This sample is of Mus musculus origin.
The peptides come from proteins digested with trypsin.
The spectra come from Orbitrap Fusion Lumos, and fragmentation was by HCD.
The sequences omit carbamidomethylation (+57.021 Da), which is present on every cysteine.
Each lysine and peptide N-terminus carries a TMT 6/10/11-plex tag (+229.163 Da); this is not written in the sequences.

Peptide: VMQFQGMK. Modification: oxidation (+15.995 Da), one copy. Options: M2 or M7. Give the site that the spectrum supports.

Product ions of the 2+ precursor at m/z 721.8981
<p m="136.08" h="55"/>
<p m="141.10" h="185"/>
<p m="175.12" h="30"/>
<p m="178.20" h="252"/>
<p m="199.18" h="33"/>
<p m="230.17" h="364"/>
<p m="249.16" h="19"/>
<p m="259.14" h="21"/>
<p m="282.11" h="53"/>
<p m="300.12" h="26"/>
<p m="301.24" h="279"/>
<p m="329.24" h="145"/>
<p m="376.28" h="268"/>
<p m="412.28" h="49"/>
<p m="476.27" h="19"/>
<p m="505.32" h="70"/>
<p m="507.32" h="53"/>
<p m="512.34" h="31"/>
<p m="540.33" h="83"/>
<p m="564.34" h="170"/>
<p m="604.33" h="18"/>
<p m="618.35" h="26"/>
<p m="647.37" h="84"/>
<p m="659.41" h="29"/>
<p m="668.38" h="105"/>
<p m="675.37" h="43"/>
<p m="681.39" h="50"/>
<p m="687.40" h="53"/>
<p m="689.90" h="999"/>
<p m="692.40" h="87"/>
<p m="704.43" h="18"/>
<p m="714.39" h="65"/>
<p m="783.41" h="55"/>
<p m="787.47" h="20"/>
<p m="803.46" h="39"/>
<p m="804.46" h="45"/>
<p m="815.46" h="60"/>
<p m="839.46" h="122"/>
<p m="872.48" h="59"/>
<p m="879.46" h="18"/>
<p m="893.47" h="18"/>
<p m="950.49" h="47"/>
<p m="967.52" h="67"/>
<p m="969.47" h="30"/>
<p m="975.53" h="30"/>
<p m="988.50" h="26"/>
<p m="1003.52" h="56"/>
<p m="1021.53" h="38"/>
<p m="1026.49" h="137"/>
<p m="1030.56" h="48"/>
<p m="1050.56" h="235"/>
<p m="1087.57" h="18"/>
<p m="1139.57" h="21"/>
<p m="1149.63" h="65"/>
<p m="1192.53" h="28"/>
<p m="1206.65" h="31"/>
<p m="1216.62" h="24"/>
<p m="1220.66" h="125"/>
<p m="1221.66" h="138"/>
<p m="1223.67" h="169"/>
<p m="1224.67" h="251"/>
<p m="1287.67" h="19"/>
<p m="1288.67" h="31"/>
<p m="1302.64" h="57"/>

So it is M2: VM(ox)QFQGMK. y3 at 564.34, y4 at 692.40 and y5 at 839.46 can be matched with the modification on M2, but not with it on M7.

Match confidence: very high
Assigned peaks:
230.17 → intact tag
301.24 → a1
329.24 → b1
376.28 → y1
412.28 → b2-CH4SO
476.27 → b2
507.32 → y2
540.33 → b3-CH4SO
564.34 → y3
604.33 → b3
675.37 → y4-NH3
687.40 → b4-CH4SO
689.90 → p-CH4SO^2
692.40 → y4
815.46 → b5-CH4SO
839.46 → y5
872.48 → b6-CH4SO
879.46 → b5
950.49 → y6-NH3
967.52 → y6
1003.52 → b7-CH4SO
1050.56 → y7-CH4SO